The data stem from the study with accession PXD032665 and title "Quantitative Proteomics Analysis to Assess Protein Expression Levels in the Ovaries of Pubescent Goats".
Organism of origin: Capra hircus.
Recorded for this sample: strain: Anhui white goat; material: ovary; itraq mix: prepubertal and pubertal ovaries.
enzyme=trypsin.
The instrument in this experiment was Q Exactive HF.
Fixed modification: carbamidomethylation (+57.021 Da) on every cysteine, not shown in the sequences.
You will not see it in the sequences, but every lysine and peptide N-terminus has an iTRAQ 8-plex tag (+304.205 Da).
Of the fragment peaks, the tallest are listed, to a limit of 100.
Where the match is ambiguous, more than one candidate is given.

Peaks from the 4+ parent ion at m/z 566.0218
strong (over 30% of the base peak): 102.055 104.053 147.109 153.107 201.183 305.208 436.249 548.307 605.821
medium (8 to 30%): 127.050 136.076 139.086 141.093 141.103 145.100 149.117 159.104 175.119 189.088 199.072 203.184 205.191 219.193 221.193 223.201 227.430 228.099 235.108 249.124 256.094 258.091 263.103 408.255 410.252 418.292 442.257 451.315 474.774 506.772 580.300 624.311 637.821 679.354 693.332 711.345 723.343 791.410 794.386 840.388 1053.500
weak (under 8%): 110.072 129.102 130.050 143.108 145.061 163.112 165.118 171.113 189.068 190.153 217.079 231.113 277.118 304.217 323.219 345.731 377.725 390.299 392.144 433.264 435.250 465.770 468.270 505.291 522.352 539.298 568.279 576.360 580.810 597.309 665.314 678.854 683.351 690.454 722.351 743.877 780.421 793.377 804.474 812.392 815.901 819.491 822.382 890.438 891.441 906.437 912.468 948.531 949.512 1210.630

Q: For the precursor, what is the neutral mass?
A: 2260.058 Da, which is the difference m/z − 1.00728 multiplied by 4.

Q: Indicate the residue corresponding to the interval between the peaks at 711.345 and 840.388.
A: The interval measures 129.043 and matches glutamate (E), residue mass 129.043.

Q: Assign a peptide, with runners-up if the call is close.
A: MMGSEFDFEEM[Oxidation]KR (very strong, 99%)

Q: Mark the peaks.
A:
- y1, 175.119
- y2^2+, 304.217
- y3^2+, 377.725
- y4^2+, 442.257
- y5^2+, 506.772
- y6^2+, 580.300
- y7^2+, 637.821
- b1, 436.249
- b3, 624.311
- b4, 711.345
- b5, 840.388
- y3-CH4SO, 690.454
- y3-CH4SO^2+, 345.731
- y4-CH4SO^2+, 410.252
- y5-CH4SO^2+, 474.774
- y6-CH4SO^2+, 548.307
- y7-CH4SO, 1210.630
- y7-CH4SO^2+, 605.821
- b4-H2O, 693.332
- b5-H2O, 822.382
- a1, 408.255
- a2, 539.298
- a4, 683.351
- a5, 812.392
- int EFD, 392.144
- imm(E), 102.055
- imm(M), 104.053

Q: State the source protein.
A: Rab GDP dissociation inhibitor (GDI2, A0A452G6U5), residues 433 to 445.

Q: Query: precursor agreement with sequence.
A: -9.1 ppm, based on a calculated m/z of 566.0270.

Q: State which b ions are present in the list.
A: b1, b3, b4 and b5.